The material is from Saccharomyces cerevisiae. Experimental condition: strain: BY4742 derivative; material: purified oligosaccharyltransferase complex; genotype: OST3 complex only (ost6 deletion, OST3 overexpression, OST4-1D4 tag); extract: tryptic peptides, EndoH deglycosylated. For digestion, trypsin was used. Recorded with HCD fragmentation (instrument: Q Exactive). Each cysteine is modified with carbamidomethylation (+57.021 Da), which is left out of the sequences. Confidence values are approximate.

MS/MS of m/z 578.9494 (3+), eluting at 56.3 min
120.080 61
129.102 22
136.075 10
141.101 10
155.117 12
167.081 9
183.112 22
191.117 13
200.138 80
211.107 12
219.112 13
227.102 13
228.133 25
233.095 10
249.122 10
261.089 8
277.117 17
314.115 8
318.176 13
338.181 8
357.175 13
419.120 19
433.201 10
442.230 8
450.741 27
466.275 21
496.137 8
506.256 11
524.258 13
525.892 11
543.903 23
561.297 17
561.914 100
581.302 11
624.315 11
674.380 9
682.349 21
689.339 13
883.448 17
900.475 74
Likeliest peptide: NLEMAFEPEIKDNGK (confident)
Mass error: -1.8 ppm
Backbone bonds with an ion: 8 of 14
Protein: Dolichyl-diphosphooligosaccharide--protein glycosyltransferase subunit SWP1 (SWP1, Q02795)
Protein's organism: Saccharomyces cerevisiae
Measured neutral mass: 1733.826 Da
Residues whose order the peaks leave open: N1-L2, A5-E7, P8-E9, N13-K15
Matched peaks: 318.18 y3, 433.20 y4, 561.30 y5, 674.38 y6, 900.48 y8, 450.74 y8²⁺, 624.32 y11²⁺, 228.13 b2, 357.18 b3, 129.10 y1-H2O, 883.45 y8-NH3, 442.23 y8-NH3²⁺, 506.26 y9-H2O²⁺, 211.11 b2-NH3, 200.14 a2, 191.12 int. AF-CO, 219.11 int. AF, 227.10 int. EP, 233.10 int. EM-CO, 249.12 int. FE-CO, 261.09 int. EM, 277.12 int. FE, 120.08 imm. F